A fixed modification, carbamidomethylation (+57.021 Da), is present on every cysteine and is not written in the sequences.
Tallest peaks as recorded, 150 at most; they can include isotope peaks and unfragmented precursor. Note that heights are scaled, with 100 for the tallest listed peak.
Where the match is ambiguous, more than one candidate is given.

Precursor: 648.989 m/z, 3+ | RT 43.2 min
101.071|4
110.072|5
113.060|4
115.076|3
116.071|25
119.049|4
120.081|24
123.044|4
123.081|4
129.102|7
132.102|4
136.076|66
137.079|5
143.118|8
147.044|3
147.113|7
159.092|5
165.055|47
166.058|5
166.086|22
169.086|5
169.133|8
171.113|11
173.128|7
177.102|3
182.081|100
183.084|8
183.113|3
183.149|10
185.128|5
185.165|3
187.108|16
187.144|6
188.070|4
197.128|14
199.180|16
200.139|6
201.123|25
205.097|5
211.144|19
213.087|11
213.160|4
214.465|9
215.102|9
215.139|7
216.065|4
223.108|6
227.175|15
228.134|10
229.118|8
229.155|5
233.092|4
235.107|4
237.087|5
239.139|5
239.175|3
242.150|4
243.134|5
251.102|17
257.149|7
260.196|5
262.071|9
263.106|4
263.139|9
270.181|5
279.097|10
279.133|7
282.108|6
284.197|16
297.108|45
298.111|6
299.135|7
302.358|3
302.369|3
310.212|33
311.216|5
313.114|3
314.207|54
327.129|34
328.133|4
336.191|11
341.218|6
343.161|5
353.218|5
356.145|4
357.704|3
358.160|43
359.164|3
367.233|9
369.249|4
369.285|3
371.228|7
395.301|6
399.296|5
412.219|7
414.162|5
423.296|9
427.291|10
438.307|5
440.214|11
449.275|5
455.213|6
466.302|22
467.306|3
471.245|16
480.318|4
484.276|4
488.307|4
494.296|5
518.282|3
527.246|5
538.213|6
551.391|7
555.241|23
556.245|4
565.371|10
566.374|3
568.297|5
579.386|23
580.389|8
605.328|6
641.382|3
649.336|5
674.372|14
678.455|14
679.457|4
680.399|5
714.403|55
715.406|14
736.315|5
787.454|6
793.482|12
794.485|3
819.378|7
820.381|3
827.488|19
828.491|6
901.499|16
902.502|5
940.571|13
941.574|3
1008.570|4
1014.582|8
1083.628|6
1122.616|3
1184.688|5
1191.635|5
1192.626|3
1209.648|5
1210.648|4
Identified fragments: 182.081 [y1 +Y]; 297.108 [y2 +D]; 736.315 [y6]; 211.144 [b2 +IP]; 310.212 [b3 +V]; 423.296 [b4 +I]; 480.318 [b5 +G]; 579.386 [b6 +V]; 678.455 [b7 +V]; 793.482 [b8 +D]; 1008.570 [b10 +TN]; 1122.616 [b11 +N]; 1209.648 [b12 +S]; 279.097 [y2-H2O]; 1191.635 [b12-H2O]; 183.149 [a2]; 395.301 [a4]; 551.391 [a6]; 270.181 [VIG internal]; 299.135 [NSP internal]; 327.129 [PDN internal]; 343.161 [DNI internal]; 367.233 [PVIG internal]; 369.249 [VIGV internal]; 414.162 [NSPD internal]; 440.214 [PDNI internal]; 466.302 [PVIGV internal]; 555.241 [PDNID internal]; 565.371 [PVIGVV internal]; 136.076 [imm. Y]; 137.079 [imm. Y iso1]; 183.084 [y1 iso1]; 298.111 [y2 iso1]; 311.216 [b3 iso1]; 328.133 [PDN internal iso1]; 467.306 [PVIGV internal iso1]; 556.245 [PDNID internal iso1]; 566.374 [PVIGVV internal iso1]; 580.389 [b6 iso1]; 679.457 [b7 iso1]; 794.485 [b8 iso1]; 1210.648 [b12 iso1]
Peptide call: IPVIGVVDTNNSPDNIDY 99%
Mods: none; Chemical formula: C85H133N21O31; Share of listed intensity explained: 37%; From protein: Small ribosomal subunit protein uS2 (rpsB, Q5ZUS8); Species: Legionella pneumophila; Peptide ends: one end was not made by the enzyme; Order not fixed by the main ion series: I1-P2, T9-N10, P13-I16

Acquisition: The sample is from Legionella pneumophila. The proteins had been digested by trypsin. Measured on Q Exactive (HCD).